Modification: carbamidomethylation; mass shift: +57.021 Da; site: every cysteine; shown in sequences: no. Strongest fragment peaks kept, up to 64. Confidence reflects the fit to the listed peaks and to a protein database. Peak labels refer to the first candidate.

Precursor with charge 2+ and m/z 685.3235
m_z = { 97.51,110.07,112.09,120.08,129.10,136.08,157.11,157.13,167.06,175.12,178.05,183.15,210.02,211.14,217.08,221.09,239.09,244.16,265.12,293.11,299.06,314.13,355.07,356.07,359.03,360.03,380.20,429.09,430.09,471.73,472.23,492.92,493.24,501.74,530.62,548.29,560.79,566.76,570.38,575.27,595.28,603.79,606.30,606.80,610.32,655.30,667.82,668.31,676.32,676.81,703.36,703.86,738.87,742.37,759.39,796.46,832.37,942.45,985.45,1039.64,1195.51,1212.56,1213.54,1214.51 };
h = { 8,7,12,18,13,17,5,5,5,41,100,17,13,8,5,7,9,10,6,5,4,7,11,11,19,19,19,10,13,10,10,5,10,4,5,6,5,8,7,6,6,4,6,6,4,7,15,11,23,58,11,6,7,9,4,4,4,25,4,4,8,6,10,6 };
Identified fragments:
110.07 imm. H
112.09 imm. R-NH3
120.08 imm. F
136.08 imm. Y
157.11 y1-H2O
175.12 y1
221.09 b2
380.20 y6^2+
501.74 y8^2+
548.29 y4-NH3
566.76 y9-NH3^2+
575.27 y9^2+
595.28 y10-NH3^2+
603.79 y10^2+
676.32 prec-H2O^2+
742.37 y6-NH3
759.39 y6
985.45 y8-NH3
1195.51 b10
Candidate peptides:
#1 YGFNEGHSFRR [99%]
Chemical formula: C61H84N20O17
Theoretical neutral mass: 1368.6323 Da
Precursor mass error: +0.1 ppm
Explained intensity: 28%
Bonds covered: 5 of 10
Protein match: Large ribosomal subunit protein uL15m (MRPL15, Q9P015)
Organism: Homo sapiens

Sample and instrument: The study's record names Homo sapiens and Mus musculus. Protease for the digest: trypsin. Acquisition was done on Q Exactive.